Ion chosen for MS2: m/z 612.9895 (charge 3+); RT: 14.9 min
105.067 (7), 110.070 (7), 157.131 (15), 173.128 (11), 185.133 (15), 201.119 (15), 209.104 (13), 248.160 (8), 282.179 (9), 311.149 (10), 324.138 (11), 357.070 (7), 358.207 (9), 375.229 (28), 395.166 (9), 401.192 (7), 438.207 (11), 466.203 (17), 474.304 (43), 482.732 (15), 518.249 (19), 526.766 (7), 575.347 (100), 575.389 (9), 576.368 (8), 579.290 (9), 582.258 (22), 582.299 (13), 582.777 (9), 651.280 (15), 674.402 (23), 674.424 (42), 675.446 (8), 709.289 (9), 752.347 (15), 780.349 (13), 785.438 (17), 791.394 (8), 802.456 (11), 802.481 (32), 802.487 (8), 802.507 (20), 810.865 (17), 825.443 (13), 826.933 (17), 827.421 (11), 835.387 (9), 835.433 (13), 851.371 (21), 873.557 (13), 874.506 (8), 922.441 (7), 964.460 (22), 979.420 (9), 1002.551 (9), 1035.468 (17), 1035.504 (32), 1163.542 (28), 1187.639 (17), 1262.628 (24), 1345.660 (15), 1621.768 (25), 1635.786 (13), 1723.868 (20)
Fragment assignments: y3+ (375.229); y4+ (474.304); y5+ (575.347); y6+ (674.424); y7+ (802.481); y9+ (1002.551); y11+ (1187.639); y15++ (791.394); y16++ (826.933); y17+ (1723.868); b6+ (579.290); b10+ (964.460); b10++ (482.732); b11+ (1035.468); b11++ (518.249); b12+ (1163.542); b13+ (1262.628); y3-NH3+ (358.207); y7-NH3+ (785.438); y16-NH3+ (1635.786); b14-H2O+ (1345.660); a2+ (157.131); int(HA) (209.104); int(AGEH) (395.166); imm(H) (110.070)
Peptide: LAAGEHAGQEAQVTVTVR 0.99
PTMs: none | Elemental formula: C77H129N25O27 | Calculated monoisotopic mass: 1835.9490 Da | Precursor error: -1.3 ppm | Intensity explained: 52% | Cleavages seen: 12 of 17 | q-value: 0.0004

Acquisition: Sample details: organism: Mycobacterium bovis BCG; medium: Sauton medium; extract: SDS-PAGE gel band, in-gel trypsin digest. Enzyme: trypsin. Run on TripleTOF 5600.